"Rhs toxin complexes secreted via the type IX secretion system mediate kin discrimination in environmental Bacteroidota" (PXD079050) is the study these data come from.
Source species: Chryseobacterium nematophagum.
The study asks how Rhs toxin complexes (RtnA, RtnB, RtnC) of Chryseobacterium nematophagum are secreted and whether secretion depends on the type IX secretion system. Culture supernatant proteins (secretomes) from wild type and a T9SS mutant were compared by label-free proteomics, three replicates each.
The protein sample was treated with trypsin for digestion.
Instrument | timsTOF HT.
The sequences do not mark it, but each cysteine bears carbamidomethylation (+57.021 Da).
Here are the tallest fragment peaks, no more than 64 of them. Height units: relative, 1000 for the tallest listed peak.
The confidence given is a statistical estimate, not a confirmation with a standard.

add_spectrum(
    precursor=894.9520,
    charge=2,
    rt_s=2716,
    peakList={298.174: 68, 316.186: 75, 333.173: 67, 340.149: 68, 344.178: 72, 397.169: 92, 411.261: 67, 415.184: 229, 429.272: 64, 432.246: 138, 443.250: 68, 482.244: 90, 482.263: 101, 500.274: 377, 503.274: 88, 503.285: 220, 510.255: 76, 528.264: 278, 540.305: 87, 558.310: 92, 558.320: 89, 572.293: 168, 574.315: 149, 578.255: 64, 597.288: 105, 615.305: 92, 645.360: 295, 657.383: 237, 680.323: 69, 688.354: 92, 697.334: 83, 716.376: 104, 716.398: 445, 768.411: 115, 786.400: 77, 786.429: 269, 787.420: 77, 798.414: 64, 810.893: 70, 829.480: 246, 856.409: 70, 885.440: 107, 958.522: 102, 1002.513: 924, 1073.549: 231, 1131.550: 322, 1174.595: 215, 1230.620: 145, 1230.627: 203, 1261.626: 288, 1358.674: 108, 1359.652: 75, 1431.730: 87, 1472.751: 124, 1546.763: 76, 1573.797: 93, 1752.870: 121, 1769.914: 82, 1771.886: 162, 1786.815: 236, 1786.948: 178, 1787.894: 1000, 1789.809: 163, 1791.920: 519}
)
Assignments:
ion	m/z
y3	333.173
b3-H2O	340.149
b4-H2O	397.169
b4	415.184
y4	432.246
a5	500.274
y5	503.285
b5-H2O	510.255
b5	528.264
y6	574.315
b6-H2O	597.288
b6	615.305
y7	645.360
y15++	716.376
y8	716.398
y9	829.480
y10	958.522
y11	1073.549
y12	1174.595
y13	1261.626
y15	1431.730
y16	1546.763
Best match: ELDGLSTDEIAAAAVDAK (prob. 0.99)
PTMs: none | Elemental formula: C75H125N19O31 | Theoretical neutral mass: 1787.8789 Da | Mass error: +5.9 ppm | Bonds covered: 14 of 17 | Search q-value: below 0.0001 | Neutral mass: 1787.889 Da